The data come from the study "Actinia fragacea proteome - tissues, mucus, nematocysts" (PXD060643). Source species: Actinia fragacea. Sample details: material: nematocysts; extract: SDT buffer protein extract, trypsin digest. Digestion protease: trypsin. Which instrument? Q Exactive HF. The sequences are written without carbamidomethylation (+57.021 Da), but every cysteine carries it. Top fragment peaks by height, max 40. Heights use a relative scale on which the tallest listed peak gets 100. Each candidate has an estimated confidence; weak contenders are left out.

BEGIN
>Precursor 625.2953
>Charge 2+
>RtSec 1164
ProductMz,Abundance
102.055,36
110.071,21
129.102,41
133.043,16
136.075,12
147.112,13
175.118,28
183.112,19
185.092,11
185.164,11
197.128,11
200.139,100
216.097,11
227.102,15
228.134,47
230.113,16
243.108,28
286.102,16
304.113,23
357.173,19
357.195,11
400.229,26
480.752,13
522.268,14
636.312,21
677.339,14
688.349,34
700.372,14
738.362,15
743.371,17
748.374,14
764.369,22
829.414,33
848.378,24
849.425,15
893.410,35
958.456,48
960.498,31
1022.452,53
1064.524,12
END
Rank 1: NLEEQNSM[Oxidation]LR (confident)
Matched intensity: 49%
Cleavages seen: 6 of 9
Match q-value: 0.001
Source protein: Lamin-A-like isoform X2 (LOC116306100, A0A6P8IXY5)
Protein positions: 56-65
Measured neutral mass: 1248.576 Da
Order taken from the database: N1-L2, S7-L9
Explained peaks: 200.139: a2; 1022.452: y8; 958.456: y8-CH4SO; 228.134: b2; 102.055: E immonium; 893.410: y7; 829.414: y7-CH4SO; 175.118: y1; 764.369: y6; 636.312: y5; 357.173: b3; 522.268: y4; 700.372: y6-CH4SO